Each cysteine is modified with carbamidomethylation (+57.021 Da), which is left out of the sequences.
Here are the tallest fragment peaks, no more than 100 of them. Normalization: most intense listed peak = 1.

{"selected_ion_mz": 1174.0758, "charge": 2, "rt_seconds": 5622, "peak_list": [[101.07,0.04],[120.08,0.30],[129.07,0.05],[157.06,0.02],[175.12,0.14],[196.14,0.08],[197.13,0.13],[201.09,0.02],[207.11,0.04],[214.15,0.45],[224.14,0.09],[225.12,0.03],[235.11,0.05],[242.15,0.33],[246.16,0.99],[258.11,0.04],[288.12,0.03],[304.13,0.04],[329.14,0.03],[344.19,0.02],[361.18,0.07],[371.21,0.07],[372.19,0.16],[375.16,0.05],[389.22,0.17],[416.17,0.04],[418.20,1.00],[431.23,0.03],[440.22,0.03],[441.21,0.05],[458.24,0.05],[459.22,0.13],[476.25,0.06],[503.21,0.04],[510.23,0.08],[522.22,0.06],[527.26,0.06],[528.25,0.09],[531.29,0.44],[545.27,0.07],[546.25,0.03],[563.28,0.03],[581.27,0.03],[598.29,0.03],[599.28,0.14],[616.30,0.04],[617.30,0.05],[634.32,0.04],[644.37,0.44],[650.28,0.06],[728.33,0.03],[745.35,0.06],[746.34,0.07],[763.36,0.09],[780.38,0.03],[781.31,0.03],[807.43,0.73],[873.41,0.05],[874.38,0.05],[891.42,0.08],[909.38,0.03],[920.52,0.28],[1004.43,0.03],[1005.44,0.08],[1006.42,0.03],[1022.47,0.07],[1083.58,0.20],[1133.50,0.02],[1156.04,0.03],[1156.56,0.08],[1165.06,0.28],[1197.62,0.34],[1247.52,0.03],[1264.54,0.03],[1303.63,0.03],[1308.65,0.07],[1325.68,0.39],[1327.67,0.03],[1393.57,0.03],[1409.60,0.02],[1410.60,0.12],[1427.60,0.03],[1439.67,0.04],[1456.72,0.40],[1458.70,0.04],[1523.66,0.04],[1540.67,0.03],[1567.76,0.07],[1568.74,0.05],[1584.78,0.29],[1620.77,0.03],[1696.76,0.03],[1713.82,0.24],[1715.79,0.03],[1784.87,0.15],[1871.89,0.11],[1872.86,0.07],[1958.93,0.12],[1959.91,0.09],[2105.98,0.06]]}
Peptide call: QIFSSAEQMQNYIYLIGDAR
ID confidence: confident
Next best: none in contention
Modifications: none
Molecular formula: C104H159N27O33S
Calculated monoisotopic mass: 2346.1314 Da
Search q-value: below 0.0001
From protein: Metallo-beta-lactamase domain-containing protein (AXG93_3960s1260, A0A176VJW4)
Location: 147-166
Species: Marchantia polymorpha
Ion assignments: 175.12 y1 +R, 246.16 y2 +A, 361.18 y3 +D, 418.20 y4 +G, 531.29 y5 +I, 644.37 y6 +L, 807.43 y7 +Y, 920.52 y8 +I, 1083.58 y9 +Y, 1197.62 y10 +N, 1325.68 y11 +Q, 1456.72 y12 +M, 1584.78 y13 +Q, 1713.82 y14 +E, 1784.87 y15 +A, 1871.89 y16 +S, 1958.93 y17 +S, 2105.98 y18 +F, 242.15 b2 +QI, 389.22 b3 +F, 476.25 b4 +S, 563.28 b5 +S, 634.32 b6 +A, 763.36 b7 +E, 891.42 b8 +Q, 1308.65 y11-NH3, 1567.76 y13-NH3, 224.14 b2-H2O, 225.12 b2-NH3, 371.21 b3-H2O, 372.19 b3-NH3, 458.24 b4-H2O, 459.22 b4-NH3, 545.27 b5-H2O, 546.25 b5-NH3, 616.30 b6-H2O, 745.35 b7-H2O, 746.34 b7-NH3, 873.41 b8-H2O, 1005.44 b9-NH3, 1133.50 b10-NH3, 1247.52 b11-NH3, 1409.60 b12-H2O, 1410.60 b12-NH3, 101.07 a1, 214.15 a2, 1165.06 precursor-H2O²⁺, 201.09 AE internal, 207.11 FS-CO internal, 235.11 FS internal, 258.11 EQ internal, 288.12 SAE internal, 329.14 AEQ internal, 416.17 SAEQ internal, 120.08 imm. F

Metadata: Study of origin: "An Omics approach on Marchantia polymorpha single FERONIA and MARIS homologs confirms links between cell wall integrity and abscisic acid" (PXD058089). The sample analysed here came from Marchantia polymorpha. Sample conditions: run type: fraction series; material: thallus with rhizoids; pooled conditions: Tak-1, Tak-2, Mpfer-1, Mpmri-1; extract: strong cation exchange fractionation; fraction: SCX fraction 8. Digested with trypsin. Setup: Q Exactive Plus, HCD.